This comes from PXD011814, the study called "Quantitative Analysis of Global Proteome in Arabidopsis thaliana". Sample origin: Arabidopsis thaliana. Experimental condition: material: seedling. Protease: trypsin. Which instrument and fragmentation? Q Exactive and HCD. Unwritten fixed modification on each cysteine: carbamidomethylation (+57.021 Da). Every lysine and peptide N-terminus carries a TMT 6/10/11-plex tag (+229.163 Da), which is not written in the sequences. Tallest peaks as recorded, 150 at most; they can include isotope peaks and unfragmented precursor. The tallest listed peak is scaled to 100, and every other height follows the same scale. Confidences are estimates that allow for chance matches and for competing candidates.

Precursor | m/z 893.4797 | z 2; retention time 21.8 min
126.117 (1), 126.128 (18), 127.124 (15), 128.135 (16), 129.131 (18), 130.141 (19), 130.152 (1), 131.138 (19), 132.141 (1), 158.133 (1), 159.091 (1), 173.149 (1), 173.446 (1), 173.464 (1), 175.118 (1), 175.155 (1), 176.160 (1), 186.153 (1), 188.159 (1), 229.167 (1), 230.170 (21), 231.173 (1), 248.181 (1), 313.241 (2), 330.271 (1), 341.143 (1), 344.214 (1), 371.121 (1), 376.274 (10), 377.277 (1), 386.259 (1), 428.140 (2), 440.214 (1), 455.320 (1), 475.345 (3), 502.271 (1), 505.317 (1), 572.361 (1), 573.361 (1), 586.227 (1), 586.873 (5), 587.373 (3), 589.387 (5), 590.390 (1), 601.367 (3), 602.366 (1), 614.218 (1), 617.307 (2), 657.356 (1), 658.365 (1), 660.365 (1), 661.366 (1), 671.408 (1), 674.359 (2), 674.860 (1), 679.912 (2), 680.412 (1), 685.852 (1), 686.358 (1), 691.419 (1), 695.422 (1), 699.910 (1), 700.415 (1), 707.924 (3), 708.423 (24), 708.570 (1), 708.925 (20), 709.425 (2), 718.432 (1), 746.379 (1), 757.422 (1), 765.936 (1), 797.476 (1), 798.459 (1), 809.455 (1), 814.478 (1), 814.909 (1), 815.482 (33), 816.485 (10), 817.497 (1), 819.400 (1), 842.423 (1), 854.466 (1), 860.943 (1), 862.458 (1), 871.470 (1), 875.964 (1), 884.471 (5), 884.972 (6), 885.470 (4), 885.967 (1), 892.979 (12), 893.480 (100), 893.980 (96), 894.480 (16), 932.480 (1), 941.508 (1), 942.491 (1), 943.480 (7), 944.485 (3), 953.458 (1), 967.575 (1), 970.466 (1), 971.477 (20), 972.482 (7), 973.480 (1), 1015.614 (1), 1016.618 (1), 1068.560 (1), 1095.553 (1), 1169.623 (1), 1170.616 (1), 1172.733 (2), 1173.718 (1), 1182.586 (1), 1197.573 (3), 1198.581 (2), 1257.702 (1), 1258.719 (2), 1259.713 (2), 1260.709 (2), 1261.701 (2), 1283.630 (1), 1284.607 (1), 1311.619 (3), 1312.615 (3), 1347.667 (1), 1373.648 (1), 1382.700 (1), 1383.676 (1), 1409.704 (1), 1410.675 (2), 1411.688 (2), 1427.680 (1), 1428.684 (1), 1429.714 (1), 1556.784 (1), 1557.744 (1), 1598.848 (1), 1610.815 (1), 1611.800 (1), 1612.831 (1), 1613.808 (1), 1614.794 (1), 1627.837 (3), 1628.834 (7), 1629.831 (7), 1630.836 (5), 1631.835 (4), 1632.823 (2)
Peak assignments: {"376.274": "y1", "505.317": "y2", "691.419": "y4", "854.466": "y5", "967.575": "y6", "344.214": "b1", "502.271": "b3", "617.307": "b4", "819.400": "b6", "932.480": "b7", "1095.553": "b8", "1182.586": "b9", "1410.675": "b11", "1382.700": "a11", "884.471": "precursor-H2O^2", "884.972": "precursor-NH3^2", "893.480": "precursor^2", "230.170": "whole tag", "126.117": "reporter", "126.128": "reporter", "127.124": "reporter", "128.135": "reporter", "129.131": "reporter", "130.141": "reporter", "131.138": "reporter", "132.141": "reporter M+1", "231.173": "whole tag M+1", "377.277": "y1 M+1", "885.470": "precursor-NH3^2 M+1", "885.967": "precursor-NH3^2 M+2", "893.980": "precursor^2 M+1", "894.480": "precursor^2 M+2", "1411.688": "b11 M+1"}
Best match: NSADTTIYSVEK
Conf.: 0.90
Elemental formula: C72[13C]8H130N16[15N]2O27 | Calculated monoisotopic mass: 1784.9562 Da | Precursor mass error: -6.3 ppm | Explained intensity: 58% | Backbone bonds with an ion: 9 of 11 | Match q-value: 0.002 | Stretches of unproven order: S2-A3